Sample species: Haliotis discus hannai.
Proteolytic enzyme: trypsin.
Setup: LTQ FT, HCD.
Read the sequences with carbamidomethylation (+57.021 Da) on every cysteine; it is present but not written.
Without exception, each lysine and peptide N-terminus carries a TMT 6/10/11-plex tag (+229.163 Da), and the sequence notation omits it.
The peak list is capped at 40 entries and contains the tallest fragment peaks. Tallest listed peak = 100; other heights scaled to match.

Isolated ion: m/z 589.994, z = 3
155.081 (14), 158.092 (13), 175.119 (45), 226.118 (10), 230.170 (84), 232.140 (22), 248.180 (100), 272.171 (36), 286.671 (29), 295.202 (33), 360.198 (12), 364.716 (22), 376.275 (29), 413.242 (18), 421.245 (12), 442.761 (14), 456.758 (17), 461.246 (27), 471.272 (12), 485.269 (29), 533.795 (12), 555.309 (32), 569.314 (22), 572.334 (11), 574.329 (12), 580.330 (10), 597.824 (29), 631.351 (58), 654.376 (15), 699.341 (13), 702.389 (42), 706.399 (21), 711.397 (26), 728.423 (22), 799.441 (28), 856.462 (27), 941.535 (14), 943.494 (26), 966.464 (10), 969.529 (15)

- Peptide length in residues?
  16 residues long.

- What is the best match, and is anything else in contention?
  1. RGEVGPSGPAGLTGQR	99%

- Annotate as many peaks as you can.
  155.081 internal-GP; 158.092 y1-NH3; 175.119 y1; 226.118 internal-GPA; 230.170 cleaved tag; 286.671 b3(2+); 360.198 y3; 364.716 b5(2+); 413.242 b6(2+); 456.758 b7(2+); 461.246 y4; 485.269 b8(2+); 533.795 b9(2+); 555.309 b3-NH3; 569.314 b10(2+); 572.334 b3; 574.329 y5; 597.824 b11(2+); 631.351 y6; 702.389 y7; 711.397 b5-NH3; 728.423 b5; 799.441 y8; 856.462 y9; 941.535 a8; 943.494 y10; 969.529 b8

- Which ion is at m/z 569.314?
  The signal at m/z 569.314 is annotated b10(2+): the first 10 residues (RGEVGPSGPA), charge 2+.

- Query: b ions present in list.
  b3, b5, b6, b7, b8, b9, b10 and b11.

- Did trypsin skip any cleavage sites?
  No cut occurred after R1, so the count is 1.

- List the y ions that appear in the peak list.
  y1, y3, y4, y5, y6, y7, y8, y9 and y10.